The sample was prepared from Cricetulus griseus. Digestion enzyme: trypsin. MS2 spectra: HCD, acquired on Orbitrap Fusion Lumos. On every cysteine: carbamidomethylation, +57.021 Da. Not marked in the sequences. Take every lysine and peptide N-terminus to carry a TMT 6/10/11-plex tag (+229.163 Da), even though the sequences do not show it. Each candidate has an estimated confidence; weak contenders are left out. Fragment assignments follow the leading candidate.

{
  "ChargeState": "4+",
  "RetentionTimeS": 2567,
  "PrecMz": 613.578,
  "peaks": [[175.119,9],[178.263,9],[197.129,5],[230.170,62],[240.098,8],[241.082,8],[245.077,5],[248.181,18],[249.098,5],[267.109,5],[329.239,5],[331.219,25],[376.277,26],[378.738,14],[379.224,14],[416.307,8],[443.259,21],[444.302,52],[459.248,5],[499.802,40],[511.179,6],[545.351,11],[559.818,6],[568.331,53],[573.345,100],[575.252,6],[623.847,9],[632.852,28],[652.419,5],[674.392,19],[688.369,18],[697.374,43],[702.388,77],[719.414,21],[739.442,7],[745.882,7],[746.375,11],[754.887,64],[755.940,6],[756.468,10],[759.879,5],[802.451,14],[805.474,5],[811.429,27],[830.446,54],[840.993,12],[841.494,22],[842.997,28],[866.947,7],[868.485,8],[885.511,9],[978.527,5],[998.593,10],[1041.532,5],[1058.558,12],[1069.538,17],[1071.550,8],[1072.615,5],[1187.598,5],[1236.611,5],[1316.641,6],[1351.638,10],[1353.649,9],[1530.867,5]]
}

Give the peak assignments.
y1 +K (376.277) | y4 +SHR (756.468) | y4++ (378.738) | y5 +E (885.511) | y5++ (443.259) | y6 +L (998.593) | y6++ (499.802) | y7++ +H (568.331) | y7+++ (379.224) | y8++ +E (632.852) | y9++ +E (697.374) | y10++ +D (754.887) | y11++ +L (811.429) | b1 +T (331.219) | b2 +I (444.302) | b3 +E (573.345) | b4 +E (702.388) | b5 +Q (830.446) | b7 +LD (1058.558) | b8 +E (1187.598) | b9 +E (1316.641) | y4-NH3 (739.442) | y5-NH3 (868.485) | y7-NH3++ (559.818) | y8-H2O++ (623.847) | y9-H2O++ (688.369) | y10-H2O++ (745.882) | y10-NH3++ (746.375) | y12-NH3++ (866.947) | b7-NH3 (1041.532) | a2 (416.307) | a3 (545.351) | a4 (674.392) | a5 (802.451) | internal DE (245.077) | internal EH-H2O (249.098) | internal EH (267.109) | internal DEEH (511.179) | cleaved tag (230.170)

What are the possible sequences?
{"TIEEQLDEEHLESHRK": "near certain, 99%"}

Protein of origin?
A-kinase anchor protein 2 isoform X6 (Palm2akap2, A0A9J7FIZ3), residues 679 to 694 (other genes whose proteins hold it: 1).